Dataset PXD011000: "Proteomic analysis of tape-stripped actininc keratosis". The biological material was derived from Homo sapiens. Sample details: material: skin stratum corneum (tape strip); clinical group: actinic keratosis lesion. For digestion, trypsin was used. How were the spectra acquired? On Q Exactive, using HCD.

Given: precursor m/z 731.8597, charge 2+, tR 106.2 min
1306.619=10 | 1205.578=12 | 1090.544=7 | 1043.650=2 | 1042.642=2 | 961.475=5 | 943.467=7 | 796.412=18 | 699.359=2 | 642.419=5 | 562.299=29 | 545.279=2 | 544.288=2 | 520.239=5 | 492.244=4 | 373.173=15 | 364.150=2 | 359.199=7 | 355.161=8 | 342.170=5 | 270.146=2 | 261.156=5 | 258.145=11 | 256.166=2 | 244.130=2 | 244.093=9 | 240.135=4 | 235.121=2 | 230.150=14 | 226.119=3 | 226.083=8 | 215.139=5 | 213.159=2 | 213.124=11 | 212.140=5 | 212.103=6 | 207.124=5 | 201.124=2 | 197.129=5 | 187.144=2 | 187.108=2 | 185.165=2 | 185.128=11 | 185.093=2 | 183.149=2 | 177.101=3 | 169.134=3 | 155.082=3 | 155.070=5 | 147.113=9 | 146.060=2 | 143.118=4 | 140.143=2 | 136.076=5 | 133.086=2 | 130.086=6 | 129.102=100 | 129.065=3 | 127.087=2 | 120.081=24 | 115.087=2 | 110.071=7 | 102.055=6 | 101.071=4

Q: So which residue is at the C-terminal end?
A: K = lysine.

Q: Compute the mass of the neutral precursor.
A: 1461.705 Da, found by subtracting 1.00728 from the m/z and multiplying the difference by 2.

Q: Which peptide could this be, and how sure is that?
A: [Carbamidomethyl]-VTDFFPHPGFNK
How sure: 90%

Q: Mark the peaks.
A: y1 147.113 | y2 261.156 | y5 562.299 | y6 699.359 | y7 796.412 | y9 1090.544 | y10 1205.578 | y11 1306.619 | b2 258.145 | b3 373.173 | b4 520.239 | y1-NH3 130.086 | y2-NH3 244.130 | b2-H2O 240.135 | b3-H2O 355.161 | a1 129.102 | a2 230.150 | a4 492.244 | internal PG-CO 127.087 | internal PG 155.082 | internal PH-CO 207.124 | internal PH 235.121 | internal TDF 364.150 | immonium H 110.071 | immonium F 120.081

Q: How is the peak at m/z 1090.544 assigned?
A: m/z 1090.544 = y9; the last 9 residues (FFPHPGFNK), charge 1+.